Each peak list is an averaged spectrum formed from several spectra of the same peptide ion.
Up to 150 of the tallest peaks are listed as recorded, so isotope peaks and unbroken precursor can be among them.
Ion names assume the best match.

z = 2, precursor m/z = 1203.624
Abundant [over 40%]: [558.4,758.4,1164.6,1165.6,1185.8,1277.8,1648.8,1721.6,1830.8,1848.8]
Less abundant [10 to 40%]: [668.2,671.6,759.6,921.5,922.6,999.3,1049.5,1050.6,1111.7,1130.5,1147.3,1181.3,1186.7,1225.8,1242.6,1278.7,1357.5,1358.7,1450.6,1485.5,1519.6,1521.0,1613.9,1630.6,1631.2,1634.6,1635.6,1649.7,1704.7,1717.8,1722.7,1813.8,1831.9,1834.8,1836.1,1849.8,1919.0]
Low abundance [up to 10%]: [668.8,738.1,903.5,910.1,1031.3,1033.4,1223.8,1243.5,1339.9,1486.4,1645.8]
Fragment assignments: 558.4 = y(5) | 671.6 = y(6) | 758.4 = y(7) | 921.5 = y(8) | 1049.5 = y(9) | 1164.6 = y(10) | 1277.8 = y(11) | 1519.6 = y(13) | 1634.6 = y(14) | 1721.6 = y(15) | 1834.8 = y(16) | 1242.6 = b(12) | 1357.5 = b(13) | 1485.5 = b(14) | 1648.8 = b(15) | 1848.8 = b(17) | 903.5 = y(8)-18 | 1704.7 = y(15)-17 | 668.2 = b(7)-17 | 999.3 = b(10)-17 | 1111.7 = b(11)-18 | 1630.6 = b(15)-18 | 1717.8 = b(16)-18 | 1830.8 = b(17)-18 | 1919.0 = b(18)-17 | 759.6 = y(7) 13C | 922.6 = y(8) 13C | 1050.6 = y(9) 13C | 1165.6 = y(10) 13C | 1243.5 = b(12) 13C | 1278.7 = y(11) 13C | 1358.7 = b(13) 13C | 1486.4 = b(14) 13C | 1635.6 = y(14) 13C | 1649.7 = b(15) 13C | 1722.7 = y(15) 13C | 1849.8 = b(17) 13C
Peptide call: NSSGLLLSDELLDQYSISNIPK
P(correct): 0.99
Chemical formula: C105H172N26O38 | Calculated mass: 2405.2326 Da | Share of listed intensity explained: 80% | From protein: Probable prephenate dehydrogenase [NADP(+)] (tyr1, O60078) | Residues: 282-303 | Species: Schizosaccharomyces pombe | Order not fixed by the main ion series: N1-L6, E10-L11, S18-K22

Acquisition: The material is from Schizosaccharomyces pombe. Fragmentation was carried out by CID. Expect fragment mass errors of up to 0.5 m/z.